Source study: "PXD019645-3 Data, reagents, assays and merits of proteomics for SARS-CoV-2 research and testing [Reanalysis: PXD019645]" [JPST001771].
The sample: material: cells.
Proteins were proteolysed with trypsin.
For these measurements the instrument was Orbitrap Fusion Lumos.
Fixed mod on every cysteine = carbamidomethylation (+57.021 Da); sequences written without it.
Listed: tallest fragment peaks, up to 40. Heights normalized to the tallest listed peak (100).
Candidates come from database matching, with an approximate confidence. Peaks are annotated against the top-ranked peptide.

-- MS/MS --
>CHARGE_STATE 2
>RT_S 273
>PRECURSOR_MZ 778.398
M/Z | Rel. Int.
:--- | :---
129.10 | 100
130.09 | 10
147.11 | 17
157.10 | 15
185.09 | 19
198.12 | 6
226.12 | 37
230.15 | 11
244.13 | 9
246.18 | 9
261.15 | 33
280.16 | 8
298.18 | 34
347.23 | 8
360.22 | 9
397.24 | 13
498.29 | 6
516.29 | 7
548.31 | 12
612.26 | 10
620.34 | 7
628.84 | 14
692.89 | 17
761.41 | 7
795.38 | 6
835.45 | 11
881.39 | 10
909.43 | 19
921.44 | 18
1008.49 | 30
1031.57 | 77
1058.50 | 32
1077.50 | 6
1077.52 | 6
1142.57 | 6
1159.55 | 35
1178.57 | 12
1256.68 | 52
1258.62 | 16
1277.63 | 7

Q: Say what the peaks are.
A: 147.11 = y1; 261.15 = y2; 360.22 = y3; 548.31 = y5; 761.41 = y7; 921.44 = y8; 1058.50 = y9; 1159.55 = y10; 1258.62 = y11; 185.09 = b2; 298.18 = b3; 397.24 = b4; 498.29 = b5; 795.38 = b7; 909.43 = b8; 1008.49 = b9; 129.10 = y1-H2O; 130.09 = y1-NH3; 244.13 = y2-NH3; 280.16 = b3-H2O; 1077.52 = b10-H2O; 1178.57 = b11-H2O; 1277.63 = b12-H2O; 157.10 = a2

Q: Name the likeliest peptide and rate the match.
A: SPIVTHCNVSTVNK 99%

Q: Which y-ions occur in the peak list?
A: y1, y2, y3, y5, y7, y8, y9, y10 and y11.